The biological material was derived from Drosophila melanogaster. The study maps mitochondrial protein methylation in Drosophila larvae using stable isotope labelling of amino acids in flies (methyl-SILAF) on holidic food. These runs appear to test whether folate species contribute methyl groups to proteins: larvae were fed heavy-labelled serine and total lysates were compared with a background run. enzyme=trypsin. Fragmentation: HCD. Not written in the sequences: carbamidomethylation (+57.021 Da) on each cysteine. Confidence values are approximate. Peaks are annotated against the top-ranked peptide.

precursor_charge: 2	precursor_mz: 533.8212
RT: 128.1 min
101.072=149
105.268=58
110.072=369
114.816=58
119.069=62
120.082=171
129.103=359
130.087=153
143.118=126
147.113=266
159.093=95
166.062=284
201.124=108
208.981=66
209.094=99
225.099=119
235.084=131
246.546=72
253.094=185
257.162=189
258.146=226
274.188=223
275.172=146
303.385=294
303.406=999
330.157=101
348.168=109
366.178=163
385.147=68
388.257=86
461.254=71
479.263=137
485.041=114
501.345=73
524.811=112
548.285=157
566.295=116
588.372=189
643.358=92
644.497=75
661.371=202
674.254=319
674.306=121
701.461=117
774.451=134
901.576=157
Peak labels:
147.113: y(1) +K
275.172: y(2) +Q
388.257: y(3) +L
501.345: y(4) +L
588.372: y(5) +S
701.461: y(6) +L
901.576: y(8) +SL
166.062: b(1) +[+27.9949]-H
253.094: b(2) +S
366.178: b(3) +L
479.263: b(4) +L
566.295: b(5) +S
129.103: y(1)-H2O
130.087: y(1)-NH3
257.162: y(2)-H2O
258.146: y(2)-NH3
235.084: b(2)-H2O
348.168: b(3)-H2O
461.254: b(4)-H2O
548.285: b(5)-H2O
661.371: b(6)-H2O
774.451: b(7)-H2O
225.099: a(2)
524.811: prec-H2O 2+
201.124: int. SL
101.072: imm. Q
110.072: imm. H
Sequence: [+27.9949]-HSLLSLLQK, probability 90%
Calculated mass: 1065.6182 Da; Precursor mass error: +9.0 ppm; Explained intensity: 58%; Backbone bonds with an ion: 8 of 8; Organism: Drosophila melanogaster; Precursor neutral mass: 1065.628 Da; Residues whose order the peaks leave open: none